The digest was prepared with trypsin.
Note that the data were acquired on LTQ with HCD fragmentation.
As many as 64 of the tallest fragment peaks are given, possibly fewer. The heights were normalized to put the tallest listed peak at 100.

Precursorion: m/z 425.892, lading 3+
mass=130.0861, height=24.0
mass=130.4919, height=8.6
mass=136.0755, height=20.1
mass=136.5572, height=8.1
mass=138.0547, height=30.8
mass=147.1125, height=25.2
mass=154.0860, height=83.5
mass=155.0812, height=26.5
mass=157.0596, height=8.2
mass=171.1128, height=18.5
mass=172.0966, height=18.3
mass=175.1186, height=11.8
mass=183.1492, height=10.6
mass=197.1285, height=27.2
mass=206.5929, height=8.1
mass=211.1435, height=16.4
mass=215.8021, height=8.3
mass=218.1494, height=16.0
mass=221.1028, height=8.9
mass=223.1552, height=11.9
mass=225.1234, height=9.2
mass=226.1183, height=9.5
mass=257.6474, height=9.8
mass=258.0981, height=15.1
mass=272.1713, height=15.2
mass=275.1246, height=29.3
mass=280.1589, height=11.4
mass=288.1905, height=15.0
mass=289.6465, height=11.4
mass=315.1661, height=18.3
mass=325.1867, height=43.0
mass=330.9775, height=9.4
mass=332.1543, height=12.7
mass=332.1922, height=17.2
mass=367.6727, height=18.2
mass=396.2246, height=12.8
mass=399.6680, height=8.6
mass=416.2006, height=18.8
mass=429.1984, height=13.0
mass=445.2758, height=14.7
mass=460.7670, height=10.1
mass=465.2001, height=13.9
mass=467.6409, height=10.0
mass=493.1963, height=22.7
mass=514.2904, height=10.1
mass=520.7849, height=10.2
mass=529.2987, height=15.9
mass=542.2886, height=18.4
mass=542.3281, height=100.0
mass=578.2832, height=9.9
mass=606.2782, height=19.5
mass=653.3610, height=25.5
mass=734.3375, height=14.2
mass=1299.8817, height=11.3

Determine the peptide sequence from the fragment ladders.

Precursor m/z = 425.892, charge = 3+, neutral mass = 1274.654 Da.

From the C-terminus, the y series, with water plus one proton (19.018) as its origin:
y1 147.1125: +128.0947 = K
y2 218.1494: +71.0369 = A
y3 332.1922: +114.0428 = N
y4 445.2758: +113.0836 = L/I
y5 542.3281: +97.0523 = P
Remaining mass between the last y ion and MH+: 733.33 = residues not identified by this step

b ladder from the N-terminus, baseline proton = 1.007:
b? 493.1963: +492.1890 = residues not identified by this step
b? 606.2782: +113.0819 = L/I
b? 734.3375: +128.0593 = Q

Result: [492.1890]LQPLNAK, incomplete where a mass is shown. L is written for L/I.

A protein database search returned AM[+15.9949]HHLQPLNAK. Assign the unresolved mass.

AM[+15.9949]HH accounts for the 492.1890 gap (calc. 492.190).
Peptide mass: 1274.655 Da (calculated).

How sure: 99%
Interpreted peaks: 542.3281: y5, 325.1867: internal PLN, 155.0812: b2-CH4SO, 653.3610: y6-NH3, 147.1125: y1, 130.0861: y1-NH3, 493.1963: b4, 606.2782: b5, 416.2006: b7(2+), 315.1661: y3-NH3, 367.6727: b6(2+), 332.1922: y3, 218.1494: y2, 529.2987: y9(2+), 445.2758: y4, 734.3375: b6, 465.2001: a4, 429.1984: b4-CH4SO, 396.2246: internal PLNA, 520.7849: y9-NH3(2+), 460.7670: y8(2+), 578.2832: a5